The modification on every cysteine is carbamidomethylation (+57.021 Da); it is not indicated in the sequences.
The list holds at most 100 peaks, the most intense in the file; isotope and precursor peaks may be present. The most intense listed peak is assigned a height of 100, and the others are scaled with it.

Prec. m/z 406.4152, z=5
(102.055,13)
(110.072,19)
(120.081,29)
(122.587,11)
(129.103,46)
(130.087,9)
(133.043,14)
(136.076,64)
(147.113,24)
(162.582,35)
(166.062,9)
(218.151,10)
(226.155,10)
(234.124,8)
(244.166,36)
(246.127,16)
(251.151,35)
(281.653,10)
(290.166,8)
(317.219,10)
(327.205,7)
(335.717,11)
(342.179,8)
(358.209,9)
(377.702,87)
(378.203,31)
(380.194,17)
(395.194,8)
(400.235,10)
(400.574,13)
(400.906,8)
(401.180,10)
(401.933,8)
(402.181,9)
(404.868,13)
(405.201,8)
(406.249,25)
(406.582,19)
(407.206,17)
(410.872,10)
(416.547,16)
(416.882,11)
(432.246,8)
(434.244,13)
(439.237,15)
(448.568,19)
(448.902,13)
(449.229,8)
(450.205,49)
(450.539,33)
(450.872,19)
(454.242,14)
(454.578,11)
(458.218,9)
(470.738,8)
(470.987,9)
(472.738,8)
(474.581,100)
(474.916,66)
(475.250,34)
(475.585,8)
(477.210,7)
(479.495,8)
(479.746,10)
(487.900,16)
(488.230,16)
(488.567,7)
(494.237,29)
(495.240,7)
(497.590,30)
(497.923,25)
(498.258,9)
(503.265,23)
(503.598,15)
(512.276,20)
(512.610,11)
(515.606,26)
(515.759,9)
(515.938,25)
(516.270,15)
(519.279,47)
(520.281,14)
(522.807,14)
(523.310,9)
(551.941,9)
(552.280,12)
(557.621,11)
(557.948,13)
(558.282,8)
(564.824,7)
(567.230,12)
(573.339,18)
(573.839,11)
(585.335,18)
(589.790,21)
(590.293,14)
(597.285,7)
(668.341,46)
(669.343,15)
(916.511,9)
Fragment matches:
147.113	y1
244.166	y2
122.587	y2^2
358.209	y3
668.341	y5
474.581	y12^3
512.276	y13^3
251.151	b2
380.194	b3
494.237	b4
454.242	b12^3
503.265	b13^3
557.621	b14^3
129.103	y1-H2O
130.087	y1-NH3
226.155	y2-H2O
477.210	b4-NH3
102.055	imm(E)
110.072	imm(H)
120.081	imm(F)
136.076	imm(Y)
454.578	b12^3+i
474.916	y12^3+i
475.250	y12^3+2i
475.585	y12^3+3i
495.240	b4+i
503.598	b13^3+i
512.610	y13^3+i
669.343	y5+i
Candidate peptides:
1) LHENIARPSRADFYNPK (99%)
Modified residues: none
Molecular formula: C90H138N28O26
Mass error: +2.9 ppm
Share of listed intensity explained: 40%
Cleavages seen: 9 of 16
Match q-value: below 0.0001
Observed mass: 2027.040 Da
Residues the ladder does not order: L1-H2, A6-D12

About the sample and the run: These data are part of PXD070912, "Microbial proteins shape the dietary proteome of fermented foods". Sample conditions: material: tempeh; extract: SDS lysate, S-Trap tryptic peptides. Digestion enzyme: trypsin. The peptide ions were fragmented by HCD; the mass spectrometer was Orbitrap Exploris 480.